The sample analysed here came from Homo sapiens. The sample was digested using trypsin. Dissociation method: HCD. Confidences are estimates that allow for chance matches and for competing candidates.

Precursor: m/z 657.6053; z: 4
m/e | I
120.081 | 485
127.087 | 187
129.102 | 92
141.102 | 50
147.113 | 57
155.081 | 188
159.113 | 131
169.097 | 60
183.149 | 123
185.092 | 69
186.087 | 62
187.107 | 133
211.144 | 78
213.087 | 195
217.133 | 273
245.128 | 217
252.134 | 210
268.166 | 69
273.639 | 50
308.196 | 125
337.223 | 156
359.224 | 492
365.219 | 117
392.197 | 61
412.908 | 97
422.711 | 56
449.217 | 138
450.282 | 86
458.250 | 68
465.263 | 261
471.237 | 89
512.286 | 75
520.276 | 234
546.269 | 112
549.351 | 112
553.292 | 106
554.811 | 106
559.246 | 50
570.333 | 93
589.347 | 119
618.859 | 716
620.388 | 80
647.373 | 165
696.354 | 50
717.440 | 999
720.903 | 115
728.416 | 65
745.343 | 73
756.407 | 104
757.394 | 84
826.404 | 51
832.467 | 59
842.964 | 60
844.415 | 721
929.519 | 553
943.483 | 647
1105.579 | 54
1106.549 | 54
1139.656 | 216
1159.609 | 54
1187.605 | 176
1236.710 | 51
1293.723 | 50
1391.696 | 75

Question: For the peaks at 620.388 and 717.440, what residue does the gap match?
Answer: Observed difference: 97.052. Matching residue: proline (P). Residue mass: 97.053.

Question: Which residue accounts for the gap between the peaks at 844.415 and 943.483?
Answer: For a gap of 99.068, the match is valine (V), with residue mass 99.068.

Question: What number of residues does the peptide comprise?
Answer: The peptide is 24 residues long.

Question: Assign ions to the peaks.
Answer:
- 147.113: y1 +K
- 450.282: y3 +FR
- 549.351: y4 +V
- 620.388: y5 +A
- 717.440: y6 +P
- 359.224: y6++
- 832.467: y7 +D
- 929.519: y8 +P
- 465.263: y8++
- 1139.656: y10 +PL
- 570.333: y10++
- 1236.710: y11 +P
- 618.859: y11++
- 412.908: y11+++
- 1293.723: y12 +G
- 647.373: y12++
- 720.903: y13++ +F
- 842.964: y15++ +PF
- 187.107: b2 +VS
- 844.415: b8
- 422.711: b8++
- 943.483: b9 +V
- 1187.605: b11 +PF
- 1391.696: b13 +FG
- 696.354: b13++
- 129.102: y1-H2O
- 217.133: y3-NH3++
- 169.097: b2-H2O
- 268.166: b3-H2O
- 826.404: b8-H2O
- 159.113: a2
- 1159.609: a11
- 127.087: GP-CO internal
- 155.081: GP internal
- 183.149: PL-CO internal
- 185.092: PD-CO internal
- 211.144: PL internal
- 213.087: PD internal
- 245.128: PF internal
- 252.134: GPP internal
- 308.196: PPL internal
- 365.219: GPPL internal
- 392.197: PFF internal
- 449.217: PFFG internal
- 520.276: PPLPD internal
- 546.269: PFFGP internal
- 120.081: Imm-F

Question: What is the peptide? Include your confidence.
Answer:
1. VSVTARDDVPFFGPPLPDPAVFRK (prob. 99%)